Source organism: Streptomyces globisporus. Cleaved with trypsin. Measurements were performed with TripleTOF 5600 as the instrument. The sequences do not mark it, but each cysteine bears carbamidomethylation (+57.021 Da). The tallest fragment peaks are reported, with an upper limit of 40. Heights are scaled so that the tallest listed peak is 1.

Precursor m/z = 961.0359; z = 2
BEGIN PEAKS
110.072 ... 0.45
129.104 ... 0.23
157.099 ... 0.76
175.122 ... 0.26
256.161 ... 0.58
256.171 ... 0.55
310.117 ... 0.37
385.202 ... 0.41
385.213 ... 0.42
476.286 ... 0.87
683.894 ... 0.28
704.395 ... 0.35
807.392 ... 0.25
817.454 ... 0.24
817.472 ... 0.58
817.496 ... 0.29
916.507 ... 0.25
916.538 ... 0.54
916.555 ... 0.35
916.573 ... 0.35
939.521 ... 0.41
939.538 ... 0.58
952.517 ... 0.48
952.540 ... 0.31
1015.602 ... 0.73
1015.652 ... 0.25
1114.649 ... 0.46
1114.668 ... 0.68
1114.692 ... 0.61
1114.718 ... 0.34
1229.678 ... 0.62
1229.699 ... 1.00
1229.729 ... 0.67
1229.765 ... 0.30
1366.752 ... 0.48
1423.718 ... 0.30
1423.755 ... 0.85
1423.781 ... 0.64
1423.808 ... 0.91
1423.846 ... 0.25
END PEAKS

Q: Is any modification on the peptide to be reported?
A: Yes. To report: carbamylation on the N-terminus.

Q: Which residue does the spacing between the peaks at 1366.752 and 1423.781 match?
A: The residue mass of glycine (G) is 57.021, which matches the gap of 57.029.

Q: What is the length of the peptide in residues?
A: Its length is 17 residues.

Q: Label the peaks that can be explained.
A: 110.072 -> Imm-H; 129.104 -> a1+; 157.099 -> b1+; 175.122 -> y1+; 256.161 -> b2+; 385.213 -> b3+; 476.286 -> y4+; 683.894 -> y12++; 704.395 -> y6+; 807.392 -> b7+; 817.472 -> y7+; 916.538 -> y8+; 952.517 -> parent-NH3++; 1015.602 -> y9+; 1114.692 -> y10+; 1229.699 -> y11+; 1366.752 -> y12+; 1423.781 -> y13+

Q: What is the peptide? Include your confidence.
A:
- [+43.0058]-LVELGHDVVVLLDSITR 85%
- other 15%